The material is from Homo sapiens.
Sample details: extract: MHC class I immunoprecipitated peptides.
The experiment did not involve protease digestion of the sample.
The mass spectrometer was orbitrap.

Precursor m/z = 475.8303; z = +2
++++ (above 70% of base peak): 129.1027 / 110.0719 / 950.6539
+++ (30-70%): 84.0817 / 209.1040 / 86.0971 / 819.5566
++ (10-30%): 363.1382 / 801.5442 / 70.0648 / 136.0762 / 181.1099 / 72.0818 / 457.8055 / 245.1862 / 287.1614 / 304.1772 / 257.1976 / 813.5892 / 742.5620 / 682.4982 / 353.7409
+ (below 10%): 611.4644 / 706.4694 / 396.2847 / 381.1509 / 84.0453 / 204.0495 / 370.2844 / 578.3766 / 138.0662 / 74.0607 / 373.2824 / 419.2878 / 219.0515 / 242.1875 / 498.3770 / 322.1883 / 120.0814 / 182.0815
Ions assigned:
ion	m/z
imm(K-NH3)	84.0817
imm(L/I)	86.0971
imm(H)	110.0719
a2	181.1099
b2	209.1040
LK internal	242.1875
y2	245.1862
KK internal	257.1976
b3-H2O	304.1772
b3	322.1883
b6++	353.7409
LKK internal	370.2844
y3	373.2824
LKKK internal	498.3770
b5	578.3766
b6	706.4694
y6	742.5620
b7-H2O	801.5442
y7	813.5892
b7	819.5566
precursor	950.6539
Best match: HALKKKIL
P(correct): 99%
PTMs: none | Share of listed intensity explained: 65% | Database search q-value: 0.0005 | From protein: Dapper homolog 3 (DACT3, Q96B18) | Measured neutral mass: 949.646 Da